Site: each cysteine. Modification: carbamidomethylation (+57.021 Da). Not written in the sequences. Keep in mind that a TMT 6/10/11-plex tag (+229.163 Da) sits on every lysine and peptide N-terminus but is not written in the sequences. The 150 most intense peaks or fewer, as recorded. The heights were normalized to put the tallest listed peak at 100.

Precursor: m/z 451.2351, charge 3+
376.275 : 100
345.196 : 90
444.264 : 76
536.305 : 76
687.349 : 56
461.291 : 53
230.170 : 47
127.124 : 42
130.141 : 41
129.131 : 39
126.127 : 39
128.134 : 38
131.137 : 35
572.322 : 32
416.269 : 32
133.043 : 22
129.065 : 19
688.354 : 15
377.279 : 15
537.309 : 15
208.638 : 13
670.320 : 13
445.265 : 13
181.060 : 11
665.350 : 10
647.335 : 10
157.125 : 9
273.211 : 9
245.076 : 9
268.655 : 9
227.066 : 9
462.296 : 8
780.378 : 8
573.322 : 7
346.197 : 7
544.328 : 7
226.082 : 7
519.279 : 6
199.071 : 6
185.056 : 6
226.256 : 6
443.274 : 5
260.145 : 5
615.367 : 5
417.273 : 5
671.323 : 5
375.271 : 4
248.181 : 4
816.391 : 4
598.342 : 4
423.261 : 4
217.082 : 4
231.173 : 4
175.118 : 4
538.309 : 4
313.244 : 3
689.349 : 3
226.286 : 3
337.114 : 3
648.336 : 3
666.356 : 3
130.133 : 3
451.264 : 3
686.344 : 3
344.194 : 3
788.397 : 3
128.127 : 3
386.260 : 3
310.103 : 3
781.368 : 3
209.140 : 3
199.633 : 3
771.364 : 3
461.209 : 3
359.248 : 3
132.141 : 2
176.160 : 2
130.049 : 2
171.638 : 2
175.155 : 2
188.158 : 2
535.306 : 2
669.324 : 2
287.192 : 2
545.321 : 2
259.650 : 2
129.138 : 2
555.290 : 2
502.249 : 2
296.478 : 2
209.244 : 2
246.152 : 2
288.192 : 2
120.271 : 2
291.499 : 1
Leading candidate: DVQDECK
Reliability: 99%
Lower-ranked matches: nothing close
Mods: only the fixed ones | Chemical formula: C50[13C]8H96N12[15N]2O20S | Error: -1.5 ppm | Explained intensity: 79% | Bond coverage: 6 of 6 | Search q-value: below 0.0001 | Protein match: Oxaloacetate tautomerase FAHD1, mitochondrial (FAHD1, Q6P587) | Location: 104-110 | Precursor neutral mass: 1350.683 Da | Order not shown by the fragments: none
Fragment ions: 376.275: y1, 536.305: y2, 268.655: y2^2, 665.350: y3, 780.378: y4, 345.196: b1, 444.264: b2, 572.322: b3, 687.349: b4, 816.391: b5, 359.248: y1-NH3, 519.279: y2-NH3, 260.145: y2-NH3^2, 647.335: y3-H2O, 670.320: b4-NH3, 416.269: a2, 544.328: a3, 788.397: a5, 217.082: internal DE-CO, 227.066: internal DE-H2O, 245.076: internal DE, 133.043: imm. C(cam), 230.170: tag ion, 126.127: reporter, 127.124: reporter, 128.127: reporter, 128.134: reporter, 129.131: reporter, 129.138: reporter, 130.133: reporter, 130.141: reporter, 131.137: reporter, 132.141: reporter M+1, 231.173: tag ion M+1, 346.197: b1 M+1, 377.279: y1 M+1, 417.273: a2 M+1, 445.265: b2 M+1, 537.309: y2 M+1, 538.309: y2 M+2, 573.322: b3 M+1, 648.336: y3-H2O M+1, 666.356: y3 M+1, 671.323: b4-NH3 M+1, 688.354: b4 M+1

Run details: Organism of origin: Homo sapiens. Experimental condition: strain: SaOS-2; material: osteosarcoma cells; tmt mix: MST4 overexpression and empty vector control, three replicates each. Proteolysis was carried out with trypsin. Instrument: Orbitrap Fusion (fragmentation by HCD).